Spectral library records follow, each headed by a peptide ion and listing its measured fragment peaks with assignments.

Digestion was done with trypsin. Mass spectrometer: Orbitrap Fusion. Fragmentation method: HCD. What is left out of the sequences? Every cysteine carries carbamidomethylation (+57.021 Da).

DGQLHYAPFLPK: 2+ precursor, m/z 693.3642
126.09 74
129.10 34 y1-H2O
130.09 12 y1-NH3
136.08 55 immonium Y
143.12 9
147.11 28 y1
157.13 7
169.13 11
171.11 6
173.13 7
173.46 7
175.12 18
182.13 8
183.11 13
183.15 7
185.13 6
185.16 9
186.12 5
187.11 6
187.14 8
197.13 9
200.14 22
201.12 10
204.13 10
207.11 6
210.12 5
215.14 8
219.11 9
226.15 20 y2-H2O
228.13 12
229.12 6
230.11 8
244.17 100 y2
245.13 5 int PF
249.16 6
251.15 8 int LH
286.14 6
293.11 6
301.11 9 b3
310.18 6
357.25 6 y3
367.20 5
486.77 7 y8^2
523.26 8 a5
551.26 11 b5
601.37 8 y5
672.41 8 y6
682.34 5
704.41 12
707.38 5
714.32 18 b6
729.37 7
785.36 28 b7
789.37 6
819.43 7
835.47 9 y7
950.47 8
972.53 9 y8
1029.48 15 b9
1054.48 6
1055.49 7
1142.56 12 b10
1153.55 6
1154.56 7
ID confidence: confident